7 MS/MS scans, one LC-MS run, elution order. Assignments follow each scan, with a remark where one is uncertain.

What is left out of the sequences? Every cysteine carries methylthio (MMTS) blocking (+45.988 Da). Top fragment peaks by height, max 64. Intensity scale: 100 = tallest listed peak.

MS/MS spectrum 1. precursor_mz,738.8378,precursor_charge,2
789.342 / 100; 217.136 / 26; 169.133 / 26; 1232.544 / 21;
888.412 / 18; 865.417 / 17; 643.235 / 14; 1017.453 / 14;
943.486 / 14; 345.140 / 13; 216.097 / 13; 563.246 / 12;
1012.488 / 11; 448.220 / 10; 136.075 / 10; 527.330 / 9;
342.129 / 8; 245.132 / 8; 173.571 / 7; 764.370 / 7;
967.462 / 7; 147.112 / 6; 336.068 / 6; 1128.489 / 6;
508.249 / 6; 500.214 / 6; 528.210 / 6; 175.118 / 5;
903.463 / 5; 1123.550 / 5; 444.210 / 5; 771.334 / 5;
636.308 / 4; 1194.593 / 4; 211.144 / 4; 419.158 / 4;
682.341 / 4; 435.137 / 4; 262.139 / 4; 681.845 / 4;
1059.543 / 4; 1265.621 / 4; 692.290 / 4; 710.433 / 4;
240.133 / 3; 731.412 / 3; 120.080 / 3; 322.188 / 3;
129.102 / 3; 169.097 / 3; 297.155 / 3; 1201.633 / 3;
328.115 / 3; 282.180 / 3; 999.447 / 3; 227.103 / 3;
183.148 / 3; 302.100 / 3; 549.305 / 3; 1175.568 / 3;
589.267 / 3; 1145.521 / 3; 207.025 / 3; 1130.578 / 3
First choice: LMSQEVPEDWDK
Confidence: 99%
Formula: C64H97N15O23S; Intensity explained: 57%; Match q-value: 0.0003
Matched peaks:
789.342 / 100 y6; 217.136 / 26 a2; 169.133 / 26 n/a; 1232.544 / 21 y10;
888.412 / 18 y7; 865.417 / 17 n/a; 643.235 / 14 internal PEDWD; 1017.453 / 14 y8;
943.486 / 14 n/a; 345.140 / 13 internal SQE; 216.097 / 13 internal SQ; 563.246 / 12 y4;
1012.488 / 11 n/a; 448.220 / 10 y3; 136.075 / 10 n/a; 527.330 / 9 n/a;
342.129 / 8 internal PED; 245.132 / 8 b2; 173.571 / 7 n/a; 764.370 / 7 n/a;
967.462 / 7 n/a; 147.112 / 6 y1; 336.068 / 6 n/a; 1128.489 / 6 y9-NH3;
508.249 / 6 n/a; 500.214 / 6 n/a; 528.210 / 6 internal PEDW; 175.118 / 5 n/a;
903.463 / 5 n/a; 1123.550 / 5 n/a; 444.210 / 5 internal SQEV; 771.334 / 5 y6-H2O;
636.308 / 4 n/a; 1194.593 / 4 n/a; 211.144 / 4 n/a; 419.158 / 4 n/a;
682.341 / 4 n/a; 435.137 / 4 n/a; 262.139 / 4 y2; 681.845 / 4 n/a;
1059.543 / 4 n/a; 1265.621 / 4 n/a; 692.290 / 4 y5; 710.433 / 4 n/a;
240.133 / 3 n/a; 731.412 / 3 n/a; 120.080 / 3 n/a; 322.188 / 3 n/a;
129.102 / 3 y1-H2O; 169.097 / 3 n/a; 297.155 / 3 n/a; 1201.633 / 3 n/a;
328.115 / 3 n/a; 282.180 / 3 n/a; 999.447 / 3 y8-H2O; 227.103 / 3 internal PE;
183.148 / 3 n/a; 302.100 / 3 n/a; 549.305 / 3 n/a; 1175.568 / 3 n/a;
589.267 / 3 b5; 1145.521 / 3 y9; 207.025 / 3 n/a; 1130.578 / 3 n/a

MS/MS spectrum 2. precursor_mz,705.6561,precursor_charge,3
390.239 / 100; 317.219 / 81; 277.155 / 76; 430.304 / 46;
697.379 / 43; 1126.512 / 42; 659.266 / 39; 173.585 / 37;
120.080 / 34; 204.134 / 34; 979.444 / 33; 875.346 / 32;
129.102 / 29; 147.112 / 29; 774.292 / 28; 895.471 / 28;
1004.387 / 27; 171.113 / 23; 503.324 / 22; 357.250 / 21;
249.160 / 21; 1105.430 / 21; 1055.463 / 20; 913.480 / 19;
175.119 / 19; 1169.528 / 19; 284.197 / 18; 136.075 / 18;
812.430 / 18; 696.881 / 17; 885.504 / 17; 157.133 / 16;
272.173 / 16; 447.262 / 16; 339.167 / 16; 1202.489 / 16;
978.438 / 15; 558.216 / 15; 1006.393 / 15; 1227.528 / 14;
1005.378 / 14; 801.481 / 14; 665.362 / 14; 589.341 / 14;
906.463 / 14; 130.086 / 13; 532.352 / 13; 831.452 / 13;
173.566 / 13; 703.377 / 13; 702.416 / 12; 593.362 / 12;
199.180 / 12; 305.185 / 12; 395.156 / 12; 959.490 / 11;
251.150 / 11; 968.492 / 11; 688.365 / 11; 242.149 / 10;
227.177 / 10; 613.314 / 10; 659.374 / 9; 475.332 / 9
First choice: ILAHTEFTPTETDTYACR
Confidence: 99%
Formula: C91H139N23O31S2; Intensity explained: 25%; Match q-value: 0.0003
Matched peaks:
390.239 / 100 n/a; 317.219 / 81 n/a; 277.155 / 76 n/a; 430.304 / 46 n/a;
697.379 / 43 n/a; 1126.512 / 42 n/a; 659.266 / 39 y5; 173.585 / 37 n/a;
120.080 / 34 immonium F; 204.134 / 34 n/a; 979.444 / 33 n/a; 875.346 / 32 y7;
129.102 / 29 n/a; 147.112 / 29 n/a; 774.292 / 28 y6; 895.471 / 28 b8-H2O;
1004.387 / 27 y8; 171.113 / 23 n/a; 503.324 / 22 n/a; 357.250 / 21 n/a;
249.160 / 21 n/a; 1105.430 / 21 y9; 1055.463 / 20 n/a; 913.480 / 19 b8;
175.119 / 19 y1; 1169.528 / 19 n/a; 284.197 / 18 n/a; 136.075 / 18 immonium Y;
812.430 / 18 b7; 696.881 / 17 n/a; 885.504 / 17 n/a; 157.133 / 16 n/a;
272.173 / 16 n/a; 447.262 / 16 n/a; 339.167 / 16 n/a; 1202.489 / 16 y10;
978.438 / 15 n/a; 558.216 / 15 y4; 1006.393 / 15 n/a; 1227.528 / 14 n/a;
1005.378 / 14 n/a; 801.481 / 14 n/a; 665.362 / 14 b6; 589.341 / 14 n/a;
906.463 / 14 n/a; 130.086 / 13 n/a; 532.352 / 13 n/a; 831.452 / 13 n/a;
173.566 / 13 n/a; 703.377 / 13 n/a; 702.416 / 12 n/a; 593.362 / 12 n/a;
199.180 / 12 a2; 305.185 / 12 n/a; 395.156 / 12 y3; 959.490 / 11 n/a;
251.150 / 11 n/a; 968.492 / 11 n/a; 688.365 / 11 n/a; 242.149 / 10 n/a;
227.177 / 10 b2; 613.314 / 10 n/a; 659.374 / 9 n/a; 475.332 / 9 n/a

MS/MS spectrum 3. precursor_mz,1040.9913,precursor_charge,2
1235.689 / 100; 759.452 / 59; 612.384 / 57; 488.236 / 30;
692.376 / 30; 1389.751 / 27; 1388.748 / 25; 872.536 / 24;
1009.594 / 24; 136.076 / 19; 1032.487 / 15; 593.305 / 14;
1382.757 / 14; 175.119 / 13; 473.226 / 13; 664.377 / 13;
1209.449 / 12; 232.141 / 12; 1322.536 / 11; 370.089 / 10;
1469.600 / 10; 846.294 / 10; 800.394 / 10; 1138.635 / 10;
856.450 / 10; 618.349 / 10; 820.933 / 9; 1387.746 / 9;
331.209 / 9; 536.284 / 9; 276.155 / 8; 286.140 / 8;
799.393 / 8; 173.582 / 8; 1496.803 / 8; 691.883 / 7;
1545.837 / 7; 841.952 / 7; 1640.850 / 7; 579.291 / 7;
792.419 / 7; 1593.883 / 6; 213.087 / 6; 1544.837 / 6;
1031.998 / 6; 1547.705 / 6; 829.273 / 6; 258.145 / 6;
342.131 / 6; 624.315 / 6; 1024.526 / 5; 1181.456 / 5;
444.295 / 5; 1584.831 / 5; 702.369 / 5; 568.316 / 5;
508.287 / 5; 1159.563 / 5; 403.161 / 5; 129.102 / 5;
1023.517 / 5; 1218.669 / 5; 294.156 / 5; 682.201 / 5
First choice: CGYAGSNFPEHIFPALVGR
Confidence: 99%
Formula: C94H137N25O25S2; Intensity explained: 61%; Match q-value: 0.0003
Matched peaks:
1235.689 / 100 y11; 759.452 / 59 y7; 612.384 / 57 y6; 488.236 / 30 n/a;
692.376 / 30 n/a; 1389.751 / 27 n/a; 1388.748 / 25 n/a; 872.536 / 24 y8;
1009.594 / 24 y9; 136.076 / 19 immonium Y; 1032.487 / 15 precursor-NH3(2+); 593.305 / 14 n/a;
1382.757 / 14 y12; 175.119 / 13 y1; 473.226 / 13 n/a; 664.377 / 13 n/a;
1209.449 / 12 b11; 232.141 / 12 y2; 1322.536 / 11 b12; 370.089 / 10 b3;
1469.600 / 10 b13; 846.294 / 10 b8; 800.394 / 10 n/a; 1138.635 / 10 y10;
856.450 / 10 y16(2+); 618.349 / 10 y11(2+); 820.933 / 9 y15(2+); 1387.746 / 9 n/a;
331.209 / 9 y3; 536.284 / 9 n/a; 276.155 / 8 n/a; 286.140 / 8 n/a;
799.393 / 8 n/a; 173.582 / 8 n/a; 1496.803 / 8 y13; 691.883 / 7 y12(2+);
1545.837 / 7 n/a; 841.952 / 7 n/a; 1640.850 / 7 y15; 579.291 / 7 n/a;
792.419 / 7 y14(2+); 1593.883 / 6 n/a; 213.087 / 6 n/a; 1544.837 / 6 n/a;
1031.998 / 6 n/a; 1547.705 / 6 n/a; 829.273 / 6 b8-NH3; 258.145 / 6 n/a;
342.131 / 6 n/a; 624.315 / 6 internal PEHIF; 1024.526 / 5 n/a; 1181.456 / 5 a11;
444.295 / 5 y4; 1584.831 / 5 n/a; 702.369 / 5 n/a; 568.316 / 5 n/a;
508.287 / 5 n/a; 1159.563 / 5 n/a; 403.161 / 5 n/a; 129.102 / 5 n/a;
1023.517 / 5 n/a; 1218.669 / 5 y11-NH3; 294.156 / 5 n/a; 682.201 / 5 b7-NH3

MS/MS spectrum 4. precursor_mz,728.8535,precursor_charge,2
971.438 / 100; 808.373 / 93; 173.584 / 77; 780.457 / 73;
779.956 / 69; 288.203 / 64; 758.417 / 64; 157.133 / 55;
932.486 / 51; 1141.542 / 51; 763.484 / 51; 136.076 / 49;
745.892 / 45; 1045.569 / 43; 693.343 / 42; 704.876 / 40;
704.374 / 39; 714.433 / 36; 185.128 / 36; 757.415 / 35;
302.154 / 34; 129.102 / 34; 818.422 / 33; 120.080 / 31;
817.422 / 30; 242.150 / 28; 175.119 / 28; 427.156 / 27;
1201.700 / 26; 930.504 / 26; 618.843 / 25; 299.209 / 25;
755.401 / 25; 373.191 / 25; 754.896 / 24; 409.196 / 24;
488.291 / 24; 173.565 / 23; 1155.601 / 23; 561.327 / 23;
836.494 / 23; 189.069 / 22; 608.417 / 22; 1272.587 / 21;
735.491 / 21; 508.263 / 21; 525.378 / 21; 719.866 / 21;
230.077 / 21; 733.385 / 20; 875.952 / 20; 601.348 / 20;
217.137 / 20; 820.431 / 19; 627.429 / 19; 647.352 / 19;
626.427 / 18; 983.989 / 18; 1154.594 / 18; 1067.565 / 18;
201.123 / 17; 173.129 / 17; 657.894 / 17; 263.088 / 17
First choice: ALMGLYN(deam)GQVLCK
Confidence: 99%
Formula: C63H105N15O18S3; Intensity explained: 28%; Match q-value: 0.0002
Matched peaks:
971.438 / 100 y8; 808.373 / 93 y7; 173.584 / 77 n/a; 780.457 / 73 n/a;
779.956 / 69 n/a; 288.203 / 64 n/a; 758.417 / 64 n/a; 157.133 / 55 a2;
932.486 / 51 n/a; 1141.542 / 51 y10; 763.484 / 51 n/a; 136.076 / 49 immonium Y;
745.892 / 45 n/a; 1045.569 / 43 n/a; 693.343 / 42 y6; 704.876 / 40 n/a;
704.374 / 39 n/a; 714.433 / 36 n/a; 185.128 / 36 b2; 757.415 / 35 n/a;
302.154 / 34 internal LMG; 129.102 / 34 y1-H2O; 818.422 / 33 n/a; 120.080 / 31 n/a;
817.422 / 30 n/a; 242.150 / 28 n/a; 175.119 / 28 n/a; 427.156 / 27 n/a;
1201.700 / 26 n/a; 930.504 / 26 n/a; 618.843 / 25 n/a; 299.209 / 25 n/a;
755.401 / 25 n/a; 373.191 / 25 b4; 754.896 / 24 n/a; 409.196 / 24 y3;
488.291 / 24 n/a; 173.565 / 23 n/a; 1155.601 / 23 n/a; 561.327 / 23 n/a;
836.494 / 23 n/a; 189.069 / 22 n/a; 608.417 / 22 n/a; 1272.587 / 21 y11;
735.491 / 21 n/a; 508.263 / 21 y4; 525.378 / 21 n/a; 719.866 / 21 n/a;
230.077 / 21 n/a; 733.385 / 20 n/a; 875.952 / 20 n/a; 601.348 / 20 n/a;
217.137 / 20 n/a; 820.431 / 19 n/a; 627.429 / 19 n/a; 647.352 / 19 n/a;
626.427 / 18 n/a; 983.989 / 18 n/a; 1154.594 / 18 n/a; 1067.565 / 18 n/a;
201.123 / 17 n/a; 173.129 / 17 n/a; 657.894 / 17 n/a; 263.088 / 17 n/a

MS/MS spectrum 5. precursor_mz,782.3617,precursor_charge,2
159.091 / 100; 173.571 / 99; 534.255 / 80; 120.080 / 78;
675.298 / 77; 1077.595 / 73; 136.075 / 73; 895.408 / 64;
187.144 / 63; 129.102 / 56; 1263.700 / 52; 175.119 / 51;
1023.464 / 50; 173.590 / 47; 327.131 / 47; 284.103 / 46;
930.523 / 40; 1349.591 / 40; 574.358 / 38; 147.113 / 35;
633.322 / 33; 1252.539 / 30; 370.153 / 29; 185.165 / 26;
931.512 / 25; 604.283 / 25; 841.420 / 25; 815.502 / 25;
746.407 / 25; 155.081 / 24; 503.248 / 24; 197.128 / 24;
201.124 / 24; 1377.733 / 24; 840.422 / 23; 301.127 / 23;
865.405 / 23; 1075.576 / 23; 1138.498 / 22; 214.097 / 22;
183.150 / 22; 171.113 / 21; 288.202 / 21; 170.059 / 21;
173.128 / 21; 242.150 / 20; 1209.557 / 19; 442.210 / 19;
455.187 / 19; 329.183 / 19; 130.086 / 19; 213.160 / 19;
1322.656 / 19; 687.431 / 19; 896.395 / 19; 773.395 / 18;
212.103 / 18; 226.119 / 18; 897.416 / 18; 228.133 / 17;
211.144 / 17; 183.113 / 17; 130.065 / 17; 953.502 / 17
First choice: TLPGGN(deam)QCIVPICR
Confidence: 98%
Formula: C64H110N18O19S4; Intensity explained: 30%; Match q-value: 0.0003
Matched peaks:
159.091 / 100 n/a; 173.571 / 99 n/a; 534.255 / 80 y4; 120.080 / 78 n/a;
675.298 / 77 y12(2+); 1077.595 / 73 n/a; 136.075 / 73 n/a; 895.408 / 64 y7;
187.144 / 63 a2; 129.102 / 56 n/a; 1263.700 / 52 n/a; 175.119 / 51 y1;
1023.464 / 50 y8; 173.590 / 47 n/a; 327.131 / 47 internal PGGN(deam); 284.103 / 46 n/a;
930.523 / 40 n/a; 1349.591 / 40 y12; 574.358 / 38 n/a; 147.113 / 35 n/a;
633.322 / 33 y5; 1252.539 / 30 y11; 370.153 / 29 n/a; 185.165 / 26 n/a;
931.512 / 25 n/a; 604.283 / 25 n/a; 841.420 / 25 n/a; 815.502 / 25 n/a;
746.407 / 25 y6; 155.081 / 24 n/a; 503.248 / 24 n/a; 197.128 / 24 b2-H2O;
201.124 / 24 n/a; 1377.733 / 24 n/a; 840.422 / 23 n/a; 301.127 / 23 n/a;
865.405 / 23 n/a; 1075.576 / 23 n/a; 1138.498 / 22 y9; 214.097 / 22 n/a;
183.150 / 22 n/a; 171.113 / 21 n/a; 288.202 / 21 n/a; 170.059 / 21 n/a;
173.128 / 21 n/a; 242.150 / 20 n/a; 1209.557 / 19 n/a; 442.210 / 19 n/a;
455.187 / 19 internal PGGN(deam)Q; 329.183 / 19 n/a; 130.086 / 19 n/a; 213.160 / 19 n/a;
1322.656 / 19 n/a; 687.431 / 19 n/a; 896.395 / 19 n/a; 773.395 / 18 n/a;
212.103 / 18 internal PGG; 226.119 / 18 n/a; 897.416 / 18 n/a; 228.133 / 17 n/a;
211.144 / 17 n/a; 183.113 / 17 n/a; 130.065 / 17 n/a; 953.502 / 17 n/a

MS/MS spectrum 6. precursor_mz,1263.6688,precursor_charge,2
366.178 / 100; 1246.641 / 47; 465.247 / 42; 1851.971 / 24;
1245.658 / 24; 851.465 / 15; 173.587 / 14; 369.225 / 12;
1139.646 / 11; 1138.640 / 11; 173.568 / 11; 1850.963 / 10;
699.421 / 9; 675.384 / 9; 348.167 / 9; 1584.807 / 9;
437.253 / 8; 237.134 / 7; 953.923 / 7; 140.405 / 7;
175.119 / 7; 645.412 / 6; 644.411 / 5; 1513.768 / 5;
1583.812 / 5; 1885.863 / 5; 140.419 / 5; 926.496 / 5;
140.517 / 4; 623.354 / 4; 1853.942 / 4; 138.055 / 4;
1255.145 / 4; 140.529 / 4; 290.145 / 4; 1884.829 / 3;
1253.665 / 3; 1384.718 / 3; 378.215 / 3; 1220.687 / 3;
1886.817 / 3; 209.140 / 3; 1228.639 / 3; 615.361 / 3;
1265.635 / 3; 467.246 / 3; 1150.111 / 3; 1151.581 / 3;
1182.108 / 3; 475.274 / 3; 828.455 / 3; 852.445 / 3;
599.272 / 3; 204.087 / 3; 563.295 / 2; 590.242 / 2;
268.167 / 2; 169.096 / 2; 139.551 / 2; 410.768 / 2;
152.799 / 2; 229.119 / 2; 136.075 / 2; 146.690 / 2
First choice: DLHVPIPAVAEMN(deam)PNVNVFVPPR
Confidence: 55%
Lower-ranked matches: DLHVPIPAVAEMNPNVNVFVPPR at M+1 (10%); DLHVPIPAVAEMNPN(deam)VNVFVPPR (5%); DLHVPIPAVAEMNPNVN(deam)VFVPPR (5%)
Matched peaks for the leading candidate:
366.178 / 100 b3; 1246.641 / 47 n/a; 465.247 / 42 b4; 1851.971 / 24 n/a;
1245.658 / 24 n/a; 851.465 / 15 n/a; 173.587 / 14 n/a; 369.225 / 12 y3;
1139.646 / 11 y10 isotope; 1138.640 / 11 y10; 173.568 / 11 n/a; 1850.963 / 10 n/a;
699.421 / 9 n/a; 675.384 / 9 b6; 348.167 / 9 b3-H2O; 1584.807 / 9 y14;
437.253 / 8 a4; 237.134 / 7 internal HV; 953.923 / 7 n/a; 140.405 / 7 n/a;
175.119 / 7 y1; 645.412 / 6 n/a; 644.411 / 5 n/a; 1513.768 / 5 y13;
1583.812 / 5 n/a; 1885.863 / 5 n/a; 140.419 / 5 n/a; 926.496 / 5 n/a;
140.517 / 4 n/a; 623.354 / 4 n/a; 1853.942 / 4 n/a; 138.055 / 4 n/a;
1255.145 / 4 precursor-NH3(2+); 140.529 / 4 n/a; 290.145 / 4 n/a; 1884.829 / 3 n/a;
1253.665 / 3 y11; 1384.718 / 3 y12; 378.215 / 3 n/a; 1220.687 / 3 n/a;
1886.817 / 3 n/a; 209.140 / 3 internal HV-CO; 1228.639 / 3 n/a; 615.361 / 3 y5;
1265.635 / 3 n/a; 467.246 / 3 n/a; 1150.111 / 3 n/a; 1151.581 / 3 n/a;
1182.108 / 3 n/a; 475.274 / 3 n/a; 828.455 / 3 n/a; 852.445 / 3 n/a;
599.272 / 3 n/a; 204.087 / 3 n/a; 563.295 / 2 n/a; 590.242 / 2 n/a;
268.167 / 2 internal PAV; 169.096 / 2 internal PA; 139.551 / 2 n/a; 410.768 / 2 n/a;
152.799 / 2 n/a; 229.119 / 2 b2; 136.075 / 2 n/a; 146.690 / 2 n/a

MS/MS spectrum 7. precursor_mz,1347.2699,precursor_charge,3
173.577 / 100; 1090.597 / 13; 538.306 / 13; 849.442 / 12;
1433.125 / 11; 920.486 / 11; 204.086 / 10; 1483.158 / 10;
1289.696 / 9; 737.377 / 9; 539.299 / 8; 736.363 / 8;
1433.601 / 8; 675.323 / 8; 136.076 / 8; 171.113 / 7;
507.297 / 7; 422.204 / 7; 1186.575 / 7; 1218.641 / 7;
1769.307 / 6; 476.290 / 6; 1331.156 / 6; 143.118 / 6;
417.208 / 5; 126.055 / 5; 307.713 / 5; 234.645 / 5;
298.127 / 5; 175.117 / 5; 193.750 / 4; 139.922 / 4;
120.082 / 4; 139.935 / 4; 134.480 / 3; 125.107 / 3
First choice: GILGYTEDQVVSCDFNSN(deam)SHSSTFDAGAGIALNDNFVK
Confidence: 30%
Lower-ranked matches: GILGYTEDQVVSCDFN(deam)SNSHSSTFDAGAGIALNDNFVK (25%)
Matched peaks for the leading candidate:
173.577 / 100 n/a; 1090.597 / 13 y10; 538.306 / 13 n/a; 849.442 / 12 y7;
1433.125 / 11 y27(2+); 920.486 / 11 y8; 204.086 / 10 n/a; 1483.158 / 10 n/a;
1289.696 / 9 y13; 737.377 / 9 n/a; 539.299 / 8 n/a; 736.363 / 8 y6;
1433.601 / 8 n/a; 675.323 / 8 n/a; 136.076 / 8 immonium Y; 171.113 / 7 b2;
507.297 / 7 y4; 422.204 / 7 n/a; 1186.575 / 7 n/a; 1218.641 / 7 y12;
1769.307 / 6 n/a; 476.290 / 6 n/a; 1331.156 / 6 n/a; 143.118 / 6 a2;
417.208 / 5 n/a; 126.055 / 5 n/a; 307.713 / 5 n/a; 234.645 / 5 n/a;
298.127 / 5 n/a; 175.117 / 5 n/a; 193.750 / 4 n/a; 139.922 / 4 n/a;
120.082 / 4 immonium F; 139.935 / 4 n/a; 134.480 / 3 n/a; 125.107 / 3 n/a

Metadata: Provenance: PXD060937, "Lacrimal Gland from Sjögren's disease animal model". In terms of species, the sample is from Mus musculus. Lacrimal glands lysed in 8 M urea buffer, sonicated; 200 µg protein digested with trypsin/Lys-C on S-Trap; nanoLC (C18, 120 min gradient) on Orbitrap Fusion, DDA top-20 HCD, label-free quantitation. The sample: material: lacrimal gland; strain: NOR/LtJ (NOD-derived); health: Sjögren's disease model (dry eye); time: 38 weeks of age; extract: urea lysate, S-Trap tryptic digest. Peptides were generated by digestion with trypsin. Tandem mass spectra were obtained on Orbitrap Fusion ETD by means of HCD fragmentation.